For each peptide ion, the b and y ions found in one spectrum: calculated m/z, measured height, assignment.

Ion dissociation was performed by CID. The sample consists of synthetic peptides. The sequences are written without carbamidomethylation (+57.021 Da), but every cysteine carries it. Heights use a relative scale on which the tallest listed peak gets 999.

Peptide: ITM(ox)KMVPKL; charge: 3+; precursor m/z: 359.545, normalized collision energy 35
(482.272 999) y8²⁺
(431.748 390) y7²⁺
(473.267 170) b8²⁺
(456.318 80) y4
(294.183 70) y5²⁺
(215.139 60) b2
(132.102 50) y1
(245.638 50) b4²⁺
(260.197 50) y2
(311.159 50) b5²⁺
(490.269 40) b4
(587.359 40) y5
(621.310 40) b5
(179.128 20) y3²⁺
(720.378 20) b6
(130.602 10) y2²⁺
(228.663 10) y4²⁺

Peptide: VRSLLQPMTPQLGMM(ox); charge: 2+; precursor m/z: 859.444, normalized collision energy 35
(697.436 999) b6
(1021.452 779) y9
(692.311 559) y6
(1026.576 519) b9
(776.921 240) b14²⁺
(569.377 140) b5
(925.529 140) b8
(793.358 130) y7
(1149.510 100) y10
(1364.772 100) b12
(794.488 80) b7
(711.400 70) b13²⁺
(1251.688 70) b11
(467.199 60) y4
(682.890 30) b12²⁺
(1421.793 30) b13
(354.115 20) y3
(456.293 20) b4
(595.258 20) y5
(1462.710 20) y13
(1262.594 10) y11
(1552.834 10) b14

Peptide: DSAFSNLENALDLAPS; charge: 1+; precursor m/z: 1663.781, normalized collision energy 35
(1461.722 999) y14
(1390.685 260) y13
(1162.537 60) b11
(1277.564 60) b12
(1049.453 40) b10
(1243.616 20) y12
(1156.584 10) y11